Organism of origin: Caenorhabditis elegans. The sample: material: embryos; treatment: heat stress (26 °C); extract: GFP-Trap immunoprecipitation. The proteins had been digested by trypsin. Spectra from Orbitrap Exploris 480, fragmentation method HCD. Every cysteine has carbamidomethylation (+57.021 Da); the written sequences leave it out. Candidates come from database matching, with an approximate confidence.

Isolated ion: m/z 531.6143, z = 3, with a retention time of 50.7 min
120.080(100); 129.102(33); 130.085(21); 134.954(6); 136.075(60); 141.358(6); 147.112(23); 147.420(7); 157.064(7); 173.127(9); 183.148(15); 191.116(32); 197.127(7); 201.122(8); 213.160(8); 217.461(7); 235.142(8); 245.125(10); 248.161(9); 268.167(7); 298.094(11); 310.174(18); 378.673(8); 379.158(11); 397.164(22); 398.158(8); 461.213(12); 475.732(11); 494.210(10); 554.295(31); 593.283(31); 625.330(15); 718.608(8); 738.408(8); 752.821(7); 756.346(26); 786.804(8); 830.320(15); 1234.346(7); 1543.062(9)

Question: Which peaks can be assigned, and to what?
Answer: 147.112 (y1) | 310.174 (y2) | 554.295 (y4) | 625.330 (y5) | 738.408 (y6) | 298.094 (b2) | 397.164 (b3) | 494.210 (b4) | 593.283 (b5) | 756.346 (b6) | 378.673 (b6++) | 129.102 (y1-H2O) | 130.085 (y1-NH3) | 197.127 (VP internal) | 213.160 (VL internal) | 245.125 (PF internal) | 120.080 (immonium F) | 136.075 (immonium Y)

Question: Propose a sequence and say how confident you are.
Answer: HCVPVYVLAPFYK
Match probability: 99%

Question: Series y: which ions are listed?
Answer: y1, y2, y4, y5 and y6.

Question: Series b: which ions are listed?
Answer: b2, b3, b4, b5 and b6.

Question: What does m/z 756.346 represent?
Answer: m/z 756.346 = b6; the first 6 residues (HCVPVY), charge 1+.

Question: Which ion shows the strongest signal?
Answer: mz=120.080; ion=immonium F; description=the immonium ion of phenylalanine